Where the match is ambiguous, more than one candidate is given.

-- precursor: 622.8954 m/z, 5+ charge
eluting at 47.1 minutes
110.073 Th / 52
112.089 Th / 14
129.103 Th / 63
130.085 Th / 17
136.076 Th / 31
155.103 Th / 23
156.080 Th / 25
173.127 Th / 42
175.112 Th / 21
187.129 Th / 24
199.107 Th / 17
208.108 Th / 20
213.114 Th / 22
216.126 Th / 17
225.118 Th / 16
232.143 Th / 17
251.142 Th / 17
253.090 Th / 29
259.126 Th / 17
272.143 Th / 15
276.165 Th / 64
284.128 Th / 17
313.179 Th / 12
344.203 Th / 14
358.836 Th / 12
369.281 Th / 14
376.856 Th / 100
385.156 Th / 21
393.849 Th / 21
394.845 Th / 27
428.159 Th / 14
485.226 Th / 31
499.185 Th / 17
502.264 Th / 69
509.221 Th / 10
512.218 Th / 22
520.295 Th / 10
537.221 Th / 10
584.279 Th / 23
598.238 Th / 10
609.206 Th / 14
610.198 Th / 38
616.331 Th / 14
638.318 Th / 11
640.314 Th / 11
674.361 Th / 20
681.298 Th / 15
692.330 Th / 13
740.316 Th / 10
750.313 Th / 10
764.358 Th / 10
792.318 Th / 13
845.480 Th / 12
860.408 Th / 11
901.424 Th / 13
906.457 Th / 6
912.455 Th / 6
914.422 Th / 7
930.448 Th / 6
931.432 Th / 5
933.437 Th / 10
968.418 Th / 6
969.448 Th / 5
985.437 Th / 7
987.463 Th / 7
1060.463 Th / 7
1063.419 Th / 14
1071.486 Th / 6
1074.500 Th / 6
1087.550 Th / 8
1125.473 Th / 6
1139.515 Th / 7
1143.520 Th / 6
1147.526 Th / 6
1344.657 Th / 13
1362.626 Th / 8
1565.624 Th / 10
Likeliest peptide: LQMDHDVTITSSKEESGTLHHFDPETR
Confidence in the match: 60%
Observed mass: 3109.441 Da
Ions assigned:
110.073  imm H
112.089  imm R-NH3
276.165  y2
485.226  y4-NH3
502.264  y4
740.316  b6
764.358  y6
901.424  y7

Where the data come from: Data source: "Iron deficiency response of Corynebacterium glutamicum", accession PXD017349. The specimen is from Corynebacterium glutamicum ATCC 13032. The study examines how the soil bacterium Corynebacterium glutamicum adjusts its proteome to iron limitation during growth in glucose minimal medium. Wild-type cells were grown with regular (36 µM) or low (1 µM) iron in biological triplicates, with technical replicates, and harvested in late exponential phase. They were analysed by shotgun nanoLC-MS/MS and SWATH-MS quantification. Sample details: strain: ATCC 13032; genotype: wild type; material: cells; medium: glucose minimal medium; time: late exponential phase; treatment: regular iron; dose: 36 µM iron. Enzyme used for proteolysis: trypsin. Run on TripleTOF 6600.